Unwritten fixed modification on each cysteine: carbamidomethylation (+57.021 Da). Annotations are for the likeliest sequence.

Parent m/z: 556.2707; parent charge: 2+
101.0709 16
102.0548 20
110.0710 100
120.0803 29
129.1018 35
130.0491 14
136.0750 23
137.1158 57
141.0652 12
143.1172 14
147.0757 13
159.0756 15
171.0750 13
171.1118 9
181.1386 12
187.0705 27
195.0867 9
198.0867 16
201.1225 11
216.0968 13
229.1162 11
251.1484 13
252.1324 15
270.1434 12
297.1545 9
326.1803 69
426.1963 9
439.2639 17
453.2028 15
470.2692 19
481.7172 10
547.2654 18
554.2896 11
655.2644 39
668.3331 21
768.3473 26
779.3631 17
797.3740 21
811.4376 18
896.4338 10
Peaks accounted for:
- y3, 326.18
- y4, 439.26
- y5, 554.29
- y6, 668.33
- y7, 797.37
- y8, 896.43
- b2, 216.10
- y2-H2O, 171.11
- y7-H2O, 779.36
- b2-H2O, 198.09
- b3-H2O, 297.15
- b4-H2O, 426.20
- b6-H2O, 655.26
- b7-H2O, 768.35
- b8-H2O^2, 453.20
- b9-H2O^2, 481.72
- a1, 101.07
- parent-H2O^2, 547.27
- HG internal, 195.09
- VE-CO internal, 201.12
- VE internal, 229.12
- IH internal, 251.15
- E immonium, 102.05
- H immonium, 110.07
Best candidate: QSVENDIHGL
Probability: 0.99
Next best: -
PTMs: none | Calculated mass: 1110.5306 Da | Precursor error: -3.3 ppm | Matched intensity: 61% | Cleavages seen: 6 of 9 | From protein: Keratin, type I cytoskeletal 18 (KRT18, P05783) | Protein positions: 176-185 | Taxon: Homo sapiens | Measured neutral mass: 1110.527 Da | Residues whose order the peaks leave open: Q1-S2, H8-L10

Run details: The sample was obtained from Homo sapiens. The sample: material: cell lysate; method: SILAC, Q Exactive; silac pair: MCF-10A vs MCF-7. Tandem mass spectra were obtained by HCD.